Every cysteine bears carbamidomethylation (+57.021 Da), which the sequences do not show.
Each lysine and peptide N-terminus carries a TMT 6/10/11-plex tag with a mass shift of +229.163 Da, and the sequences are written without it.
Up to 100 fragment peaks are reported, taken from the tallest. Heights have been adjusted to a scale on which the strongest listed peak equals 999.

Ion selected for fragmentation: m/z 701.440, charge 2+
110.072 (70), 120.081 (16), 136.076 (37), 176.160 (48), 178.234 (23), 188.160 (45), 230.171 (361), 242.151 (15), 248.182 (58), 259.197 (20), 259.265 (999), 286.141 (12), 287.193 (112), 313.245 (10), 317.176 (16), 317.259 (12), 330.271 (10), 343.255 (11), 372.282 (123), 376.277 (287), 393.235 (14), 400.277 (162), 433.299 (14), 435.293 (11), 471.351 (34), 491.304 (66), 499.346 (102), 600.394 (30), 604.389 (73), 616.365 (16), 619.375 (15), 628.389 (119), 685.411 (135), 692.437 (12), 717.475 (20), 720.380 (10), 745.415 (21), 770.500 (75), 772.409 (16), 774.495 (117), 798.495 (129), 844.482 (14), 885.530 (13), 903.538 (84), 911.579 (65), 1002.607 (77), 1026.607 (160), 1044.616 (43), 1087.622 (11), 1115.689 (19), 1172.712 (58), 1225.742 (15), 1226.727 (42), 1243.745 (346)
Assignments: y1+ +K = 376.277; y2+ +D = 491.304; y3+ +L = 604.389; y4+ +L = 717.475; y5+ +G = 774.495; y6+ +E = 903.538; y7+ +V = 1002.607; y8+ +I = 1115.689; b1+ +G = 287.193; b2+ +I = 400.277; b3+ +V = 499.346; b4+ +E = 628.389; b5+ +G = 685.411; b6+ +L = 798.495; b7+ +L = 911.579; b8+ +D = 1026.607; y6-H2O+ = 885.530; a1+ = 259.197; a2+ = 372.282; a3+ = 471.351; a4+ = 600.394; a6+ = 770.500; p-H2O++ = 692.437; int(VEG) = 286.141; intact tag = 230.171
Proposed sequence: GIVEGLLDK
Assignment confidence: very high, 99%
Share of listed intensity explained: 54% | Organism: Bacillus subtilis | Measured neutral mass: 1400.865 Da

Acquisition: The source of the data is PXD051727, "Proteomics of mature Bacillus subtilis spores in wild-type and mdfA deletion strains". The sample is from Bacillus subtilis PY79. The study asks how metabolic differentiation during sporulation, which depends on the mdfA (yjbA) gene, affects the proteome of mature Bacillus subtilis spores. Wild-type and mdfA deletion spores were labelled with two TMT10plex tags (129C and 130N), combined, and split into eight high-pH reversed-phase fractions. Conditions of this sample: strain: PY79; material: mature spores; extract: high pH reversed-phase peptide fraction; fraction: 5. Enzyme used for proteolysis: trypsin. Which instrument? Orbitrap Fusion.